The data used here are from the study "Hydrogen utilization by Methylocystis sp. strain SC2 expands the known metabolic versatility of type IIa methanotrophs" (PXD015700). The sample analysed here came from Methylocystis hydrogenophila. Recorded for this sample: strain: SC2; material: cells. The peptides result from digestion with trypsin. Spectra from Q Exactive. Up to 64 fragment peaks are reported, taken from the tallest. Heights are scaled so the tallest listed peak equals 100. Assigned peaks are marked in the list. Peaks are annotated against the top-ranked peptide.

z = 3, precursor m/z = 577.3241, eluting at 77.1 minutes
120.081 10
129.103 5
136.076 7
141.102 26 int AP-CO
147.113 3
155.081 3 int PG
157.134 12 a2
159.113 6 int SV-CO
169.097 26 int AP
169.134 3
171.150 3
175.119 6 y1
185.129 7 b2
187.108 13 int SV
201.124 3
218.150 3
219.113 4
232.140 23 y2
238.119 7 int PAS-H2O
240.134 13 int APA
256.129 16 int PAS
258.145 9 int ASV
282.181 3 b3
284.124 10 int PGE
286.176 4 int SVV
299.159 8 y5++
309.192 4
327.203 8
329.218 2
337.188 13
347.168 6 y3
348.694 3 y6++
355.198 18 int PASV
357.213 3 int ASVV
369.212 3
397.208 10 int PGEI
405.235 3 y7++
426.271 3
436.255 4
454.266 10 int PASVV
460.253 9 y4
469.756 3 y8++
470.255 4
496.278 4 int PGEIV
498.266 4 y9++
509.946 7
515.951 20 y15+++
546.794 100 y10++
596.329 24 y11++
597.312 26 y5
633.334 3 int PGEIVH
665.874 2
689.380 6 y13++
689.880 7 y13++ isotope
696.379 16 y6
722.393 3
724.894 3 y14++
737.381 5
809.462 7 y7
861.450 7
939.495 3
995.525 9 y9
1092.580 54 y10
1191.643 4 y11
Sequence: LAPASVVPGEIVHLDGR
Chance of being right: 99%
Calculated monoisotopic mass: 1728.9523 Da
Precursor mass error: -1.0 ppm
Backbone bonds with an ion: 14 of 16
Protein match: tRNA-specific 2-thiouridylase MnmA (mnmA, A0ABX6EG32)
Neutral mass: 1728.950 Da